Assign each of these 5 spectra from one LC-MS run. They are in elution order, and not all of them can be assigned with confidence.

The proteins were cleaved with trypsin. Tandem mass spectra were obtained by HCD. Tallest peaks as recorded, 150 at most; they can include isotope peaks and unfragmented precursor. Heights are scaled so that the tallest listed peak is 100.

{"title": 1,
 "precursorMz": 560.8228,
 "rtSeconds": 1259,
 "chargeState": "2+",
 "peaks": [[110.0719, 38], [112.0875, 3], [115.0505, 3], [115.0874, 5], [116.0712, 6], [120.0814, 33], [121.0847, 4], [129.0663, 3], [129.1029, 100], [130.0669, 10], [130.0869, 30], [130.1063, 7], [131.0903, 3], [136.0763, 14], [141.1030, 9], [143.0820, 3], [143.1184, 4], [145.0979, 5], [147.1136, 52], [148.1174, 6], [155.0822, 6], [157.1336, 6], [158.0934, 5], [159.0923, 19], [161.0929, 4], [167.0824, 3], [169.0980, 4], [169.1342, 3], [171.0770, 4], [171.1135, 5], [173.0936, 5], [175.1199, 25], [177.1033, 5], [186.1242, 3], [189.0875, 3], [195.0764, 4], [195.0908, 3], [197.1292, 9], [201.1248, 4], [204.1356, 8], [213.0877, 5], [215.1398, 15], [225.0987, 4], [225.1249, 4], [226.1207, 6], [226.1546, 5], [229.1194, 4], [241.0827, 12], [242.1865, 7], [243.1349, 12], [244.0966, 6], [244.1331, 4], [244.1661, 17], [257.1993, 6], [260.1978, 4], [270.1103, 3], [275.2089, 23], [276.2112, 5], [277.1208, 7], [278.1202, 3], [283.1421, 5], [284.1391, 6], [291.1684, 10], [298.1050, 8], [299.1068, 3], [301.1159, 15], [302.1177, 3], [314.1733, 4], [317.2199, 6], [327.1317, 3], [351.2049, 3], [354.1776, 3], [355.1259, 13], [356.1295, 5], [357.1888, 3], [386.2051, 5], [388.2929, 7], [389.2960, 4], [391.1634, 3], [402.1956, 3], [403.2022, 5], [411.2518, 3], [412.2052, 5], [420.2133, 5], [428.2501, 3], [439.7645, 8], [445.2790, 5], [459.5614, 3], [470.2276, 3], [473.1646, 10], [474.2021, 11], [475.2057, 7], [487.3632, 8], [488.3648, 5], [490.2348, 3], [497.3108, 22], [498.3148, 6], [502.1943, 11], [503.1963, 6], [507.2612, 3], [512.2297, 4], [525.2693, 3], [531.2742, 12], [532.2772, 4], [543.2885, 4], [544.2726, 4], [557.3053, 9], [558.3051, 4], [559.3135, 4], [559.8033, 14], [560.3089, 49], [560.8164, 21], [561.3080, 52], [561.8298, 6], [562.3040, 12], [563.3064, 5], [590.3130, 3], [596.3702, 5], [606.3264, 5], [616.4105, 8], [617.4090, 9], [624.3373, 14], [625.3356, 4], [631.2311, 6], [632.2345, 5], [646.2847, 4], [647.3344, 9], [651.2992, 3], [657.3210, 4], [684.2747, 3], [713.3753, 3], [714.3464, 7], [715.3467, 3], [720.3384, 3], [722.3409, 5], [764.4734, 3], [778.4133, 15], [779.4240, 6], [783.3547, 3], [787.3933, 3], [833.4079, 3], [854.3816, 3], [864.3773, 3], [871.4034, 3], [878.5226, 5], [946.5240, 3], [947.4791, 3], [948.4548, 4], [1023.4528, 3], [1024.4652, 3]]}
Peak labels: 147.1136 y1 | 497.3108 y5 | 411.2518 y8²⁺ | 878.5226 y9 | 439.7645 y9²⁺ | 243.1349 b2 | 525.2693 b5 | 624.3373 b6 | 778.4133 b8 | 129.1029 y1-H2O | 130.0869 y1-NH3 | 225.1249 b2-H2O | 507.2612 b5-H2O | 606.3264 b6-H2O | 215.1398 a2 | 283.1421 GD[Dehydrated]K internal | 351.2049 VPGP internal | 130.1063 y1-H2O iso1 | 131.0903 y1-NH3 iso1 | 148.1174 y1 iso1 | 498.3148 y5 iso1 | 625.3356 b6 iso1
Best hit: ELGD[Dehydrated]KVPGPVK
Reliability: high, 90%
Neutral mass: 1119.631 Da

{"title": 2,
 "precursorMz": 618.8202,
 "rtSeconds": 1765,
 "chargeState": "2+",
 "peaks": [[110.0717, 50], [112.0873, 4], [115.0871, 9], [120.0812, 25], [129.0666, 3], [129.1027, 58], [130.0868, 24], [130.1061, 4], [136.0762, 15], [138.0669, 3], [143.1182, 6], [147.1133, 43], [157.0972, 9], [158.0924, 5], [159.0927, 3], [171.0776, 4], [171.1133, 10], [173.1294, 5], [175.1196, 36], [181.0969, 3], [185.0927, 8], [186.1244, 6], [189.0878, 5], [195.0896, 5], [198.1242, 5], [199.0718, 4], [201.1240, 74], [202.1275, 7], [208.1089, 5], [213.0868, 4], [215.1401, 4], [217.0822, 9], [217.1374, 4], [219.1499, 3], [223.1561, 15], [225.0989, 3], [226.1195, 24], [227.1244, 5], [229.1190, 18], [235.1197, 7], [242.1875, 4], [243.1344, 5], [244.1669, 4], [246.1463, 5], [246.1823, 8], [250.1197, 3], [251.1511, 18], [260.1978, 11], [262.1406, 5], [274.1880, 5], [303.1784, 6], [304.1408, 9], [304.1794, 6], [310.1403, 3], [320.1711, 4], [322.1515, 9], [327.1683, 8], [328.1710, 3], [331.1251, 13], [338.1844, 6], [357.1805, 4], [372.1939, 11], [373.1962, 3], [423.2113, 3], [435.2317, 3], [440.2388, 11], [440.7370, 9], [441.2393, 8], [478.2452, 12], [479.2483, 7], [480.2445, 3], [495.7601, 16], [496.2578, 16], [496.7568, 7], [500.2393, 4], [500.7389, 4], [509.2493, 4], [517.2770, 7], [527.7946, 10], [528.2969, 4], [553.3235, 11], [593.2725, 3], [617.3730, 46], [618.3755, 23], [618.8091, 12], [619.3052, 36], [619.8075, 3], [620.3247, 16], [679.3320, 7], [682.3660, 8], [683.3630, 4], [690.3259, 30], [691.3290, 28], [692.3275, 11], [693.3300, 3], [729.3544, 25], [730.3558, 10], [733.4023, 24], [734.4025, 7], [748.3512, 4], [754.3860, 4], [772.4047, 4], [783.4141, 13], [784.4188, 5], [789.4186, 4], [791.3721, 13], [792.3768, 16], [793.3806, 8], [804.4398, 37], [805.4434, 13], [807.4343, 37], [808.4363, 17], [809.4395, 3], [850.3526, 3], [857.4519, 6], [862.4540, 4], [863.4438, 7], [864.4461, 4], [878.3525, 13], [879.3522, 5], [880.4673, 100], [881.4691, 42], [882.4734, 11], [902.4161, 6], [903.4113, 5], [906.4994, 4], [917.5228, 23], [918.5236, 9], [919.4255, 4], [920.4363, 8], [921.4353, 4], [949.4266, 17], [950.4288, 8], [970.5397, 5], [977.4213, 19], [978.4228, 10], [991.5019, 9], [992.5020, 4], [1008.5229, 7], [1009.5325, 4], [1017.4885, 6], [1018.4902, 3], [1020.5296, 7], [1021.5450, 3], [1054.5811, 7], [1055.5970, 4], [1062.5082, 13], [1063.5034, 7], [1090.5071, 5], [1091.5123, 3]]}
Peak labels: 175.1196 y1 | 303.1784 y2 | 440.2388 y3 | 553.3235 y4 | 682.3660 y5 | 783.4141 y6 | 880.4673 y7 | 1008.5229 y8 | 229.1190 b2 | 357.1805 b3 | 158.0924 y1-NH3 | 423.2113 y3-NH3 | 862.4540 y7-H2O | 863.4438 y7-NH3 | 991.5019 y8-NH3 | 495.7601 y8-H2O²⁺ | 496.2578 y8-NH3²⁺ | 201.1240 a2 | 327.1683 QPT internal | 441.2393 PTEI internal | 110.0717 imm H | 112.0873 imm R-NH3 | 202.1275 a2 iso1 | 328.1710 QPT internal iso1 | 496.7568 y8-NH3²⁺ iso1 | 683.3630 y5 iso1 | 784.4188 y6 iso1 | 864.4461 y7-NH3 iso1 | 881.4691 y7 iso1 | 882.4734 y7 iso2 | 992.5020 y8-NH3 iso1 | 1009.5325 y8 iso1
Best hit: DIQPTEIHQR
Reliability: very high, 99%
Neutral mass: 1235.626 Da

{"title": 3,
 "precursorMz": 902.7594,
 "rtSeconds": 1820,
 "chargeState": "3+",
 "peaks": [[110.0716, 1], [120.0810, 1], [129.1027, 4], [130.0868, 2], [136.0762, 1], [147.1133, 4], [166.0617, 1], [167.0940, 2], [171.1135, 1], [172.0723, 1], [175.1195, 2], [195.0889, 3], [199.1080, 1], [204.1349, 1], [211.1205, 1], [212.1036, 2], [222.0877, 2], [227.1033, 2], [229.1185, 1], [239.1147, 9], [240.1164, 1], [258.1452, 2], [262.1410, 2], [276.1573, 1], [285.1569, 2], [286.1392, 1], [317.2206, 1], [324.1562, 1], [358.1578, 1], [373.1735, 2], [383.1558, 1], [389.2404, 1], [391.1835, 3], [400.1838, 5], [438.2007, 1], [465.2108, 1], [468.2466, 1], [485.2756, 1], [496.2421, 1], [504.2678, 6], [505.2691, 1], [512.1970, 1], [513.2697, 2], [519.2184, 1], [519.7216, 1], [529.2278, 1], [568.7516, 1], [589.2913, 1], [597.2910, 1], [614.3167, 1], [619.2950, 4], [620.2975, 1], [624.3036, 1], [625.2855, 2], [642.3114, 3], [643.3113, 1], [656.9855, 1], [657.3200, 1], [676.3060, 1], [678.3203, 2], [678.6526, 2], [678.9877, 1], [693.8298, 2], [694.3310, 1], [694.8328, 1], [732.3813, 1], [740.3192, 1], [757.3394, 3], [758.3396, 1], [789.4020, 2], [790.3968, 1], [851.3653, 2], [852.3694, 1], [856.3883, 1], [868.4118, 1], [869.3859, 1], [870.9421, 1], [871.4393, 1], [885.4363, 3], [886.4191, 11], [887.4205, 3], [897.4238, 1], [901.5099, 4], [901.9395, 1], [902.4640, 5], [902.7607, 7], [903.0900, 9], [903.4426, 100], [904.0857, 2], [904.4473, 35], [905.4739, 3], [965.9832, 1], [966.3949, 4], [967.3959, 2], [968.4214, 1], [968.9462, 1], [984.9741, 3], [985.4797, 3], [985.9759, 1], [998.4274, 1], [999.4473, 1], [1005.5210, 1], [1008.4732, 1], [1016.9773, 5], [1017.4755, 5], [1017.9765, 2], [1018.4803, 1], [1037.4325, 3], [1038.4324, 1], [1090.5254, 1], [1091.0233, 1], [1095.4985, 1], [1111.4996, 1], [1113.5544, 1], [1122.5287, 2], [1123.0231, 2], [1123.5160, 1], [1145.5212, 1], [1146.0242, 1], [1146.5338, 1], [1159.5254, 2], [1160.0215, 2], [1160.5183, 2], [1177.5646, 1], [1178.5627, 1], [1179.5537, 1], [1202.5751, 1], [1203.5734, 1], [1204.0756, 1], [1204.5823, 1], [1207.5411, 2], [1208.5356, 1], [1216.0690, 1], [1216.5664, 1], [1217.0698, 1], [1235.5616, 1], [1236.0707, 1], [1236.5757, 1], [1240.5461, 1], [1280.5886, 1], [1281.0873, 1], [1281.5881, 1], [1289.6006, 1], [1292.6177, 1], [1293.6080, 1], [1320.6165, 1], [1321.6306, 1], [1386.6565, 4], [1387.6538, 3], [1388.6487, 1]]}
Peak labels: 147.1133 y1 | 276.1573 y2 | 389.2404 y3 | 1289.6006 y12 | 1386.6565 y13 | 693.8298 y13²⁺ | 870.9421 y17²⁺ | 851.3653 b9 | 966.3949 b10 | 1037.4325 b11 | 519.2184 b11²⁺ | 568.7516 b12²⁺ | 1207.5411 b13 | 1320.6165 b14 | 1159.5254 b24²⁺ | 1216.0690 b25²⁺ | 1280.5886 b26²⁺ | 129.1027 y1-H2O | 130.0868 y1-NH3 | 258.1452 y2-H2O | 902.7607 prec³⁺ | 286.1392 N[Deamidated]AV internal | 136.0762 imm Y | 519.7216 b11²⁺ iso1 | 694.3310 y13²⁺ iso1 | 694.8328 y13²⁺ iso2 | 852.3694 b9 iso1 | 871.4393 y17²⁺ iso1 | 903.0900 prec³⁺ iso1 | 967.3959 b10 iso1 | 1038.4324 b11 iso1 | 1160.0215 b24²⁺ iso1 | 1160.5183 b24²⁺ iso2 | 1208.5356 b13 iso1 | 1216.5664 b25²⁺ iso1 | 1217.0698 b25²⁺ iso2 | 1281.0873 b26²⁺ iso1 | 1281.5881 b26²⁺ iso2 | 1321.6306 b14 iso1 | 1387.6538 y13 iso1 | 1388.6487 y13 iso2
Best hit: GRGGSTGYDN[Deamidated]AVALPAGGRGDEEELEK
Reliability: high, 90%
Neutral mass: 2705.256 Da

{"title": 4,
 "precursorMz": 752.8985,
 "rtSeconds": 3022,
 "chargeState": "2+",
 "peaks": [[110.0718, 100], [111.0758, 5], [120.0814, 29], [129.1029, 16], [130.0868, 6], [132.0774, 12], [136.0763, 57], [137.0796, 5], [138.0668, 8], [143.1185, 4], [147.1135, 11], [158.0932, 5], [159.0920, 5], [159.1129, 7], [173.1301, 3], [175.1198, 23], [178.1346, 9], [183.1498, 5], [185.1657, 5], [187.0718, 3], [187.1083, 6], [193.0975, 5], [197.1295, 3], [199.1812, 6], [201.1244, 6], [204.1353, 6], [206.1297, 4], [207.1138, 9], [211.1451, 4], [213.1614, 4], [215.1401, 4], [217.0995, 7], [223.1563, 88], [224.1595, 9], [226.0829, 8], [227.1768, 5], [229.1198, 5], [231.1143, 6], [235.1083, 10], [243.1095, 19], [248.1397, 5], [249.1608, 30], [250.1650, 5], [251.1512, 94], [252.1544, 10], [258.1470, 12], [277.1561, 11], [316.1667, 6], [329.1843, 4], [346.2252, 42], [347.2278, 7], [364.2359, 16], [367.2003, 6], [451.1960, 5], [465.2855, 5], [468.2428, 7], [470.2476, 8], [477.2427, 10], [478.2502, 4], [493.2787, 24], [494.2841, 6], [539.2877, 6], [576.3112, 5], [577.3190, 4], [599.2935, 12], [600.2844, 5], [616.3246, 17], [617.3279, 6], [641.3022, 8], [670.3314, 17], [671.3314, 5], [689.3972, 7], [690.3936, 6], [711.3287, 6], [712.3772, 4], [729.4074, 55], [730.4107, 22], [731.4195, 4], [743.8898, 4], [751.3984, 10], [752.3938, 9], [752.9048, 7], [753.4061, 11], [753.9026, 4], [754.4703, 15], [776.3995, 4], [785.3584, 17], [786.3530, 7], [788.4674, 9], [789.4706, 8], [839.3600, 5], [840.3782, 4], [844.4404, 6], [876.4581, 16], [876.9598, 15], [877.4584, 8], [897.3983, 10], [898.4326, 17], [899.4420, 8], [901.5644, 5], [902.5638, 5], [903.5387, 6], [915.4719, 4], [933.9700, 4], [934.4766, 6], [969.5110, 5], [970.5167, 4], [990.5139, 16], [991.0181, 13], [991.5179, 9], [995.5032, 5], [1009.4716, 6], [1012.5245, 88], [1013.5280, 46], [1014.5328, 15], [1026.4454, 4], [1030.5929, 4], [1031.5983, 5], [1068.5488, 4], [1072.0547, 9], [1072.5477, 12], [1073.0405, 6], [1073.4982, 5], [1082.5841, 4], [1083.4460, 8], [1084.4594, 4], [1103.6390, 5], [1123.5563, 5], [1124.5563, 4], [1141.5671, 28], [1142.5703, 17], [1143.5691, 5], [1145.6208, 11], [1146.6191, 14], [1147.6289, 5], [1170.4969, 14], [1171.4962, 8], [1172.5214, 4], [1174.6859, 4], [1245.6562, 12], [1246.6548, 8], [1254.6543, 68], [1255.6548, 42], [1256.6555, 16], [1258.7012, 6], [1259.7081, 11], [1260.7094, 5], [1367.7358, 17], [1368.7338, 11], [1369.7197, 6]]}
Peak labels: nothing assigned
Best hit: none found
Neutral mass: 1503.782 Da

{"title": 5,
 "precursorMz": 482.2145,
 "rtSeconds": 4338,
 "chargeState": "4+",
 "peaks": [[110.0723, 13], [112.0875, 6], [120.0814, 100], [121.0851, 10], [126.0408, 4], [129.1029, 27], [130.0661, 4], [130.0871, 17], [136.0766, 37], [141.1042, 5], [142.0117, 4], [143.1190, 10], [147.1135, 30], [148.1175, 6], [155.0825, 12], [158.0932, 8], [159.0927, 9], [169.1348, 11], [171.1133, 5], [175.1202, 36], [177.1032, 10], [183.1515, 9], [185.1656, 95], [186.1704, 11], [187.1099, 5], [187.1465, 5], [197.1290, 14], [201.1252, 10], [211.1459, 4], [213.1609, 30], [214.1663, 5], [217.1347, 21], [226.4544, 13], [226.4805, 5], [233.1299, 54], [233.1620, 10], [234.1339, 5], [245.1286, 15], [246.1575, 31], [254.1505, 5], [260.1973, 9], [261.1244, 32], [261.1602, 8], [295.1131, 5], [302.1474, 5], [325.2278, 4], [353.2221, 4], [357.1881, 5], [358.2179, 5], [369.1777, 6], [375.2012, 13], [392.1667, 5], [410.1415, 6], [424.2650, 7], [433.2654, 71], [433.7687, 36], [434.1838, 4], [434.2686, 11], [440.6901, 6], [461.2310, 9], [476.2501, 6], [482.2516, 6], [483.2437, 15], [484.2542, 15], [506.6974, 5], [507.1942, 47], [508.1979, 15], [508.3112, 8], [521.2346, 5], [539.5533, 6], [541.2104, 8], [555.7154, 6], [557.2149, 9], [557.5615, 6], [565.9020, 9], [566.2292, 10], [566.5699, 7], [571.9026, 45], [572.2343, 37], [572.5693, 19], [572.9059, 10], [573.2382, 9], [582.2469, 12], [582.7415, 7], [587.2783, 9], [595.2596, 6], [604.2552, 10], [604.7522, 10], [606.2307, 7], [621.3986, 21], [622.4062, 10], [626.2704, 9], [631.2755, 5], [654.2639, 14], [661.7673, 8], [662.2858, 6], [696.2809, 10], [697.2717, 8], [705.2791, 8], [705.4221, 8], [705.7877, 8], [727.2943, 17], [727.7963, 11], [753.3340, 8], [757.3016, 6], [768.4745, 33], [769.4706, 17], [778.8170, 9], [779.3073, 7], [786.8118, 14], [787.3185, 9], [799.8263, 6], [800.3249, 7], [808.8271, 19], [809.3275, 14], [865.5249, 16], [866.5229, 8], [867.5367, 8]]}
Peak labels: 175.1202 y1 | 246.1575 y2 | 375.2012 y3 | 476.2501 y4 | 727.2943 y12²⁺ | 808.8271 y13²⁺ | 213.1609 b2 | 757.3016 b6 | 158.0932 y1-NH3 | 357.1881 y3-H2O | 587.2783 y5-H2O | 799.8263 y13-H2O²⁺ | 185.1656 a2 | 392.1667 PYM internal | 112.0875 imm R-NH3 | 120.0814 imm F | 136.0766 imm Y | 121.0851 imm F iso1 | 186.1704 a2 iso1 | 214.1663 b2 iso1 | 727.7963 y12²⁺ iso1 | 800.3249 y13-H2O²⁺ iso1 | 809.3275 y13²⁺ iso1
Best hit: VLPYMDFVFGNETEAR with a calcium ion in place of two protons (+37.947 Da) (unlocalised)
Reliability: high, 90%
Neutral mass: 1924.829 Da